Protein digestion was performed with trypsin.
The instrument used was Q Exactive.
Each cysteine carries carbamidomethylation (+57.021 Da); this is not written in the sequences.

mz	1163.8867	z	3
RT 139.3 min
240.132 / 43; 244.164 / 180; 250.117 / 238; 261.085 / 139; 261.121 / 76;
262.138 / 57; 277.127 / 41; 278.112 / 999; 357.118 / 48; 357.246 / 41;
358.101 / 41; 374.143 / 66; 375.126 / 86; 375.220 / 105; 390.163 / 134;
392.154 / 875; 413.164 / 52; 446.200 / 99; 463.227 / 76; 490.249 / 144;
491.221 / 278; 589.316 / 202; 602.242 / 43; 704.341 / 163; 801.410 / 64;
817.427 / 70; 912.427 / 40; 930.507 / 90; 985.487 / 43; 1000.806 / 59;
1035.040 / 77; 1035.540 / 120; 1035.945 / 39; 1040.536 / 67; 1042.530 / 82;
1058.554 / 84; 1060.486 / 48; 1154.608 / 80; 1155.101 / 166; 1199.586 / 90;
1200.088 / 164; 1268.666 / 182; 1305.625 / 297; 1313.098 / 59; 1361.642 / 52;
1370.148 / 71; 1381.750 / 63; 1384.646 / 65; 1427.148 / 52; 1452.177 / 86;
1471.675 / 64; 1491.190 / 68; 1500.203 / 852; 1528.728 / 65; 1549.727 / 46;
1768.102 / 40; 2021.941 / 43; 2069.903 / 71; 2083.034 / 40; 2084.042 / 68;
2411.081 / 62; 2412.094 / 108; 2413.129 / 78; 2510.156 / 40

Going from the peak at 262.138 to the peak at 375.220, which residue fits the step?
The spacing comes out at 113.082. That corresponds to leucine or isoleucine (L/I), residue mass 113.084.

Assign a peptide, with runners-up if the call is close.
NYNVPYEPDAMVRPEVSPGEEADLIDVDLDK - 0.99

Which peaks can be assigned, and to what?
  250.12 a(2)
  261.09 b(2)-NH3
  261.12 int. PY
  262.14 y(2)
  278.11 b(2)
  374.14 b(3)-H2O
  375.13 b(3)-NH3
  375.22 y(3)
  390.16 int. PYE
  392.15 b(3)
  413.16 int. EPDA
  463.23 a(4)
  490.25 y(4)
  491.22 b(4)
  589.32 y(5)
  602.24 int. PYEPD
  704.34 y(6)
  817.43 y(7)
  930.51 y(8)
  1199.59 y(22)++
  1200.09 y(22)++ 13C
  1305.63 y(24)++
  1361.64 y(25)-NH3++
  1370.15 y(25)++
  1384.65 b(25)-H2O++
  1491.19 y(27)-H2O++
  1500.20 y(27)++
  1528.73 y(14)

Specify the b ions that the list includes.
b2, b3 and b4.

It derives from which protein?
IST1 homolog (IST1, A0A671TQV3), residues 172 to 202.